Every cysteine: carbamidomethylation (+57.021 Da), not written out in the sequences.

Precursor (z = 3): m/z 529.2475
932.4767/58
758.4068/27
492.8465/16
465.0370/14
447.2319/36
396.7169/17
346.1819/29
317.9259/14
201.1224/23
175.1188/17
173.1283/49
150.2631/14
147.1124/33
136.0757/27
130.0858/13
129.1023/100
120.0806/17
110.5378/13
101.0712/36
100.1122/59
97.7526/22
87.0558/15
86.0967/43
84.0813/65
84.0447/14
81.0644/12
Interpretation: TVQDYM[+15.9949]GTQVTGGGR
Chance of being right: 90%
Mods: oxidation on M6; Chemical formula: C64H104N20O25S; Share of listed intensity explained: 29%; Cleavages seen: 4 of 14; Source protein: GldK (gldK, Q5EGM5); Taxon: Flavobacterium johnsoniae; Measured neutral mass: 1584.721 Da
Peak labels: {"a_2": 173.1283, "immonium Q": 101.0712, "y_5": 447.2319, "y_4": 346.1819, "immonium Y": 136.0757, "b_2": 201.1224, "y_1": 175.1188, "immonium Q-NH3": 84.0447}

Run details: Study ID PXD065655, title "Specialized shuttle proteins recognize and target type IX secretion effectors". Origin (species): Flavobacterium johnsoniae. Proteolysis was carried out with trypsin. Measured on Q Exactive Plus. Charge deconvolution was applied to those fragments whose charge was readable.